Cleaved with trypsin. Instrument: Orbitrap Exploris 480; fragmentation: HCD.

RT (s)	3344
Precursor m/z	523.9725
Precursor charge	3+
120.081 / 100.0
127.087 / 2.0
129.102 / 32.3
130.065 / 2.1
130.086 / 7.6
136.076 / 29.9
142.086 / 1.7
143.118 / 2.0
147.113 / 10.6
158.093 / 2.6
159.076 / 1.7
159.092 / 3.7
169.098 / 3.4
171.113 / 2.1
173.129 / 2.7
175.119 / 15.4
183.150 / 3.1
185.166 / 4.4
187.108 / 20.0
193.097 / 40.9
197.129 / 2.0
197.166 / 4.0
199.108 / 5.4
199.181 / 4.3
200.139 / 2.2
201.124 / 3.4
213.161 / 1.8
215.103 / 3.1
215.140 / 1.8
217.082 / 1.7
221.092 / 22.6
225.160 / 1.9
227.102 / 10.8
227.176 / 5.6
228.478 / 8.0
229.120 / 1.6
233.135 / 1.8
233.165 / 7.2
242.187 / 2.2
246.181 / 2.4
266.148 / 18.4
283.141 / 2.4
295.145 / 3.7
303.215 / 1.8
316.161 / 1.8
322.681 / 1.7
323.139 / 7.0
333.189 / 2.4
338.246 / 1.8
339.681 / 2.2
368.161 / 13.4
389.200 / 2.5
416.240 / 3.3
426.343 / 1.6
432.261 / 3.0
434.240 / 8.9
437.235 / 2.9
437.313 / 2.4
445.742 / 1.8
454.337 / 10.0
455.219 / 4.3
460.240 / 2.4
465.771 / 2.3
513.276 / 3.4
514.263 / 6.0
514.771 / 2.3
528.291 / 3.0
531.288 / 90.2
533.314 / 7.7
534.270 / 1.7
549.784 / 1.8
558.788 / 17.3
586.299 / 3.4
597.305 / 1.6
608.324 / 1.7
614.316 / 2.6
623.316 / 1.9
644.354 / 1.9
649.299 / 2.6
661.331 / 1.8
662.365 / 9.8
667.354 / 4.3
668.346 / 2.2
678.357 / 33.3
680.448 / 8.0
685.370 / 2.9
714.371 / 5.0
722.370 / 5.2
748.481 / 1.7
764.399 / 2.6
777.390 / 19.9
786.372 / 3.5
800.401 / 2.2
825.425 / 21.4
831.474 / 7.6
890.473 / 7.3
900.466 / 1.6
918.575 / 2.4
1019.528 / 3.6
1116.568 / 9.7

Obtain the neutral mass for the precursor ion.
1568.896 Da, i.e. (m/z − 1.00728) × 3.

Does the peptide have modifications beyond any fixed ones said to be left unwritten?
None.

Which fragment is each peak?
[(147.113, "y(1)+"), (303.215, "y(2)+"), (533.314, "y(4)+"), (662.365, "y(5)+"), (777.390, "y(6)+"), (389.200, "y(6)++"), (890.473, "y(7)+"), (445.742, "y(7)++"), (1019.528, "y(8)+"), (1116.568, "y(9)+"), (558.788, "y(9)++"), (608.324, "y(10)++"), (242.187, "b(2)+"), (454.337, "b(4)+"), (680.448, "b(6)+"), (129.102, "y(1)-H2O+"), (130.086, "y(1)-NH3+"), (644.354, "y(5)-H2O+"), (322.681, "y(5)-H2O++"), (437.235, "y(7)-NH3++"), (549.784, "y(9)-H2O++"), (225.160, "b(2)-NH3+"), (338.246, "b(3)-NH3+"), (437.313, "b(4)-NH3+"), (426.343, "a(4)+")]

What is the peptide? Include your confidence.
KLLVPEIDEVMRK (confidence 99%)
Likely co-fragmented peptide: GYFFPTSAR/2 at m/z 523.26, with y(1)+ 175.119, b(2)+ 221.092, y(3)+ 333.189, b(3)+ 368.161, y(5)+ 531.288, y(6)+ 678.357, y(7)+ 825.425